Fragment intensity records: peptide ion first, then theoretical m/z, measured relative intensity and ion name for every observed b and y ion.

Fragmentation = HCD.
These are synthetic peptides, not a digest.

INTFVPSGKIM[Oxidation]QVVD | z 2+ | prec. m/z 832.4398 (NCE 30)
134.04 = 1% y1,
228.13 = 23% b2,
233.11 = 5% y2,
329.18 = 35% b3,
460.24 = 2% y4,
476.25 = 16% b4,
529.31 = 5% b10++,
545.28 = 4% y10++,
575.32 = 14% b5,
594.82 = 1% y11++,
607.28 = 2% y5,
666.85 = 3% b12++,
716.39 = 1% b13++,
759.40 = 4% b7,
848.45 = 1% y7,
905.48 = 4% y8,
992.51 = 3% y9,
1057.60 = 2% b10,
1089.56 = 100% y10,
1188.63 = 10% y11,
1204.64 = 3% b11,
1332.70 = 1% b12,
1335.70 = 3% y12,
1431.77 = 1% b13,
1436.75 = 2% y13

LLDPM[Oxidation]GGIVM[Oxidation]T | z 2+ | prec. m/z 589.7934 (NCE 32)
120.07 = 28% y1,
227.18 = 32% b2,
267.10 = 89% y2,
342.20 = 34% b3,
366.17 = 19% y3,
439.26 = 2% b4,
586.29 = 8% b5,
593.30 = 3% y6,
643.31 = 5% b6,
700.33 = 52% b7,
813.42 = 100% b8,
837.38 = 12% y8,
912.49 = 55% b9,
952.41 = 2% y9,
1059.52 = 4% b10

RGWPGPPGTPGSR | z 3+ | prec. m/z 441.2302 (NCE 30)
175.12 = 3% y1,
208.62 = 8% y4++,
214.13 = 1% b2,
249.13 = 2% b4++,
259.14 = 1% y5++,
262.15 = 1% y2,
277.65 = 3% b5++,
319.17 = 3% y3,
326.17 = 2% b6++,
336.18 = 6% y7++,
384.70 = 13% y8++,
400.21 = 11% b3,
403.21 = 1% b8++,
413.21 = 1% y9++,
416.23 = 21% y4,
497.26 = 2% b4,
517.27 = 2% y5,
554.28 = 100% b5,
574.29 = 11% b12++,
574.29 = 11% y6,
651.34 = 1% b6,
671.35 = 65% y7,
768.40 = 4% y8,
805.41 = 3% b8,
825.42 = 2% y9,
906.46 = 1% b9

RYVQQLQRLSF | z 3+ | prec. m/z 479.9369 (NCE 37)
166.09 = 47% y1,
253.12 = 13% y2,
274.15 = 9% b4++,
320.17 = 54% b2,
338.18 = 3% b5++,
382.23 = 2% y6++,
419.24 = 93% b3,
510.29 = 1% y8++,
522.30 = 23% y4,
536.80 = 27% b8++,
547.30 = 80% b4,
593.35 = 4% b9++,
636.86 = 4% b10++,
650.36 = 100% y5,
675.36 = 52% b5,
763.45 = 52% y6,
788.44 = 5% b6,
891.50 = 14% y7,
916.50 = 6% b7

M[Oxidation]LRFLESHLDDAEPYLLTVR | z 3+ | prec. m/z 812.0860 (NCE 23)
175.12 = 2% y1,
375.24 = 4% y3,
431.26 = 5% y7++,
488.32 = 3% y4,
515.76 = 27% b8++,
572.30 = 28% b9++,
601.40 = 2% y5,
629.82 = 19% b10++,
687.33 = 29% b11++,
702.87 = 4% y12++,
722.85 = 28% b12++,
764.47 = 2% y6,
787.37 = 100% b13++,
806.42 = 60% b6,
814.92 = 19% y14++,
835.90 = 2% b14++,
861.52 = 66% y7,
893.45 = 7% b7,
917.43 = 1% b15++,
973.97 = 5% b16++,
990.56 = 14% y8,
1030.51 = 7% b17++,
1030.51 = 7% b8,
1176.63 = 8% y10,
1291.65 = 17% y11,
1404.74 = 2% y12

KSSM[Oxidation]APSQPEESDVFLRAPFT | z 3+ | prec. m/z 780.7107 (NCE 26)
120.07 = 21% y1,
267.13 = 11% y2,
364.19 = 35% y3,
435.22 = 19% y4,
450.20 = 7% b4,
521.24 = 28% b5,
530.24 = 12% b10++,
591.32 = 43% y5,
594.76 = 14% b11++,
695.79 = 13% b13++,
704.41 = 44% y6,
745.33 = 33% b14++,
754.38 = 51% y13++,
833.38 = 100% b8,
851.48 = 85% y7,
950.55 = 25% y8,
953.45 = 55% b17++,
988.97 = 56% b18++,
1059.48 = 12% b10,
1065.57 = 8% y9,
1111.03 = 13% b20++,
1152.60 = 19% y10,
1281.65 = 11% y11

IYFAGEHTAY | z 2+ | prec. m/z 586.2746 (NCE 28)
182.08 = 11% y1,
253.12 = 3% y2,
277.15 = 79% b2,
354.17 = 1% y3,
374.67 = 1% y7++,
409.70 = 1% b7++,
424.22 = 15% b3,
448.20 = 9% y8++,
460.22 = 1% b8++,
491.22 = 13% y4,
495.26 = 3% b4,
495.74 = 1% b9++,
529.73 = 5% y9++,
552.28 = 1% b5,
620.27 = 2% y5,
677.29 = 26% y6,
681.32 = 1% b6,
748.33 = 36% y7,
818.38 = 1% b7,
895.39 = 100% y8,
919.43 = 2% b8,
990.47 = 3% b9,
1058.46 = 22% y9

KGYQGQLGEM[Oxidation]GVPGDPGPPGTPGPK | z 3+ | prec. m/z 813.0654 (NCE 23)
375.71 = 9% y8++,
398.24 = 4% y4,
404.22 = 1% y9++,
452.75 = 31% y10++,
477.25 = 3% b4,
510.26 = 3% y11++,
534.27 = 2% b5,
554.76 = 2% b10++,
583.27 = 7% b11++,
587.30 = 100% y13++,
632.80 = 21% b12++,
636.83 = 2% y14++,
653.36 = 3% y7,
662.33 = 4% b6,
681.33 = 1% b13++,
709.84 = 1% b14++,
738.86 = 1% y16++,
750.41 = 8% y8,
767.35 = 8% b15++,
775.41 = 5% b7,
803.38 = 1% y17++,
807.44 = 6% y9,
831.89 = 1% y18++,
832.43 = 2% b8,
844.39 = 1% b17++,
904.49 = 41% y10,
961.47 = 2% b9,
1019.52 = 2% y11,
1076.54 = 3% y12,
1108.51 = 1% b10,
1165.53 = 3% b11,
1173.59 = 45% y13,
1264.60 = 28% b12,
1329.68 = 1% y15,
1533.70 = 4% b15

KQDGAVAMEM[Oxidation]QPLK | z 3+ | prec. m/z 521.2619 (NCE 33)
147.11 = 31% y1,
257.16 = 5% b2,
260.20 = 8% y2,
300.16 = 2% b6++,
316.68 = 2% y5++,
335.68 = 4% b7++,
357.25 = 70% y3,
372.19 = 6% b3,
381.20 = 2% y6++,
429.21 = 8% b4,
446.72 = 16% y7++,
465.72 = 1% b9++,
482.24 = 10% y8++,
485.31 = 7% y4,
500.25 = 100% b5,
539.24 = 1% b10++,
599.31 = 99% b6,
632.34 = 43% y5,
653.31 = 6% y12++,
670.35 = 77% b7,
761.39 = 82% y6,
801.39 = 12% b8,
892.43 = 52% y7,
930.43 = 6% b9,
963.46 = 26% y8,
1062.53 = 1% y9,
1077.47 = 1% b10,
1205.53 = 2% b11